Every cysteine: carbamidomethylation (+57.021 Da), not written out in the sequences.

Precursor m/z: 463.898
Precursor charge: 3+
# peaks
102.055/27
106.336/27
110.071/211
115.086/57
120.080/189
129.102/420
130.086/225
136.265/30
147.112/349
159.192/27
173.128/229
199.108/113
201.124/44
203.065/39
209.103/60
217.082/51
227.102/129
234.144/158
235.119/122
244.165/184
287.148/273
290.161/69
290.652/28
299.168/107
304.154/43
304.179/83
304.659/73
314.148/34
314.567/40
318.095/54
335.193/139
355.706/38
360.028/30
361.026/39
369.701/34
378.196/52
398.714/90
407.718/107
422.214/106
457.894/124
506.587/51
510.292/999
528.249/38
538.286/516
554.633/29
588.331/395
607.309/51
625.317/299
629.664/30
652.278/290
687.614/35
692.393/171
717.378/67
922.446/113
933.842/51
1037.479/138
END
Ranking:
- FRPHSLSDDTSK, 99%
Modifications: none
Molecular formula: C59H92N18O21
Observed mass: 1388.672 Da
Order taken from the database: F1-R2, P3-H4, S7-D9
Identified fragments: a4 (510.292) | b4 (538.286) | y1-H2O (129.102) | y1 (147.112) | b5 (625.317) | y6 (652.278) | b2-NH3 (287.148) | internal SL-CO (173.128) | y1-NH3 (130.086) | immonium H (110.071) | immonium F (120.080) | y2 (234.144) | y3 (335.193) | b9-H2O (1037.479) | precursor-H2O 3+ (457.894) | internal PH (235.119) | b8-H2O (922.446) | b2 (304.179) | internal SDD (318.095) | b5-H2O (607.309) | internal DT (217.082) | internal SL (201.124) | b5-H2O 2+ (304.154) | internal SD (203.065) | b9 2+ (528.249) | b6 2+ (369.701)

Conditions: Digest: trypsin. The mass spectrometer used for acquisition was Q Exactive. Processing: isotope clusters collapsed and converted to charge 1; other peaks left as measured.